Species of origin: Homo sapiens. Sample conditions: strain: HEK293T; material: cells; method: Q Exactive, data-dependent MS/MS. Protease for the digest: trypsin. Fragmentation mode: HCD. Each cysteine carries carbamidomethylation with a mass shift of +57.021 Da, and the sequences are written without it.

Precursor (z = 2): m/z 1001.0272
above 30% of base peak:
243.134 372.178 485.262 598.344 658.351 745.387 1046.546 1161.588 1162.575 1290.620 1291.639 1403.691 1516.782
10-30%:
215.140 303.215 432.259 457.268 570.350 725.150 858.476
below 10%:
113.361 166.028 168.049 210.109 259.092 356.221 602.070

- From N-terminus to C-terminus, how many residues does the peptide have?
  The peptide is 17 residues long.

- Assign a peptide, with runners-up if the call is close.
  LEELILEDTSLSPEERK - almost certain, 99%

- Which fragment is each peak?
  215.14 is a2; 243.13 is b2; 259.09 is internal EE; 303.22 is y2; 356.22 is internal ELI; 372.18 is b3; 432.26 is y3; 457.27 is a4; 485.26 is b4; 570.35 is a5; 598.34 is b5; 658.35 is y5; 745.39 is y6; 858.48 is y7; 1046.55 is y9; 1161.59 is y10; 1290.62 is y11; 1403.69 is y12; 1516.78 is y13

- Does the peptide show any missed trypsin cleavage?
  Uncut after R16; total 1.